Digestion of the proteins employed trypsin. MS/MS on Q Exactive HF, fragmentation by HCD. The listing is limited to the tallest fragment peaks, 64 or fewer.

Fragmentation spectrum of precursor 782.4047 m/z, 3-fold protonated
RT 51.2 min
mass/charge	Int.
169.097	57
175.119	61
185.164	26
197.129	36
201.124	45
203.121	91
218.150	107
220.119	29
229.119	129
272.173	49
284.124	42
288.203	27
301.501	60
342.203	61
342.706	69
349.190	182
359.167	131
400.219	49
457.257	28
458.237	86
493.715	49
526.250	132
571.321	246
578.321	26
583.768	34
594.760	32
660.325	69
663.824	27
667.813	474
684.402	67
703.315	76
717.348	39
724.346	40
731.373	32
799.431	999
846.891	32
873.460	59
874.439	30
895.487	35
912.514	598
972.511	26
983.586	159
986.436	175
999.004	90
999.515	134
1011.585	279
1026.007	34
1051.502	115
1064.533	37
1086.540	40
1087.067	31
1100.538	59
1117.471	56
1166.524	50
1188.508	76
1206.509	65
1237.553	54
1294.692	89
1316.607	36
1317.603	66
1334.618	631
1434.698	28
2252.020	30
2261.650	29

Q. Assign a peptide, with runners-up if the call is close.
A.
* RSDVLLDLVPADGNRPYDMAK (near certain)

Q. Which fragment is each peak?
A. 169.097 -> PA internal | 197.129 -> VP internal | 201.124 -> y2-NH3 | 218.150 -> y2 | 229.119 -> LD internal | 284.124 -> PAD internal | 342.203 -> LLD internal | 342.706 -> b6++ | 349.190 -> y3 | 359.167 -> b3 | 400.219 -> b7++ | 458.237 -> b4 | 526.250 -> y9++ | 571.321 -> b5 | 583.768 -> y10++ | 667.813 -> y12++ | 684.402 -> b6 | 717.348 -> y13++ | 799.431 -> b7 | 895.487 -> b8-NH3 | 912.514 -> b8 | 983.586 -> a9 | 999.004 -> b18++ | 999.515 -> b18++ iso1 | 1011.585 -> b9 | 1051.502 -> y9 | 1064.533 -> b19++ | 1086.540 -> y20-NH3++ | 1166.524 -> y10 | 1237.553 -> y11 | 1294.692 -> b12 | 1316.607 -> y12-H2O | 1317.603 -> y12-NH3 | 1334.618 -> y12

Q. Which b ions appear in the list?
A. b3, b4, b5, b6, b7, b8, b9, b12, b18 and b19.